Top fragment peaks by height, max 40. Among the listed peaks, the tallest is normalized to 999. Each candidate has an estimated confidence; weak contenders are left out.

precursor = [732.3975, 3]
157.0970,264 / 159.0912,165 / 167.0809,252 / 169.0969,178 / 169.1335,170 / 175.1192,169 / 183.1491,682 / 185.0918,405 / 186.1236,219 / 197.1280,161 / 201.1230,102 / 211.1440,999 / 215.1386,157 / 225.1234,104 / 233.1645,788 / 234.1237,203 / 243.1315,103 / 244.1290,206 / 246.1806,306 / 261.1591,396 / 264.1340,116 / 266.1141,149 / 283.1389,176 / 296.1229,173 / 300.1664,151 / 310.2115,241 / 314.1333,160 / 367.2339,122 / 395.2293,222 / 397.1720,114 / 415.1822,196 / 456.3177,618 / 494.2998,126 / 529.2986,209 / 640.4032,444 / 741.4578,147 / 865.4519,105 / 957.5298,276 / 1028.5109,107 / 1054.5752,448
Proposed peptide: IFFANK(+57.02)SYLPSETPSPLVK
Chance of being right: 0.35
Not ruled out: n/a
Assigned peaks:
157.0970,264 unassigned / 159.0912,165 unassigned / 167.0809,252 unassigned / 169.0969,178 unassigned / 169.1335,170 unassigned / 175.1192,169 unassigned / 183.1491,682 unassigned / 185.0918,405 unassigned / 186.1236,219 unassigned / 197.1280,161 unassigned / 201.1230,102 unassigned / 211.1440,999 unassigned / 215.1386,157 unassigned / 225.1234,104 unassigned / 233.1645,788 a2 / 234.1237,203 unassigned / 243.1315,103 unassigned / 244.1290,206 unassigned / 246.1806,306 y2 / 261.1591,396 b2 / 264.1340,116 unassigned / 266.1141,149 unassigned / 283.1389,176 unassigned / 296.1229,173 internal PSE-H2O / 300.1664,151 unassigned / 310.2115,241 internal PLV / 314.1333,160 internal PSE / 367.2339,122 unassigned / 395.2293,222 internal PSPL / 397.1720,114 unassigned / 415.1822,196 internal PSET / 456.3177,618 y4 / 494.2998,126 internal PSPLV / 529.2986,209 unassigned / 640.4032,444 y6 / 741.4578,147 y7 / 865.4519,105 b7 / 957.5298,276 y9 / 1028.5109,107 b8 / 1054.5752,448 y10

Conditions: The sample was digested using trypsin. The method of fragmentation was HCD.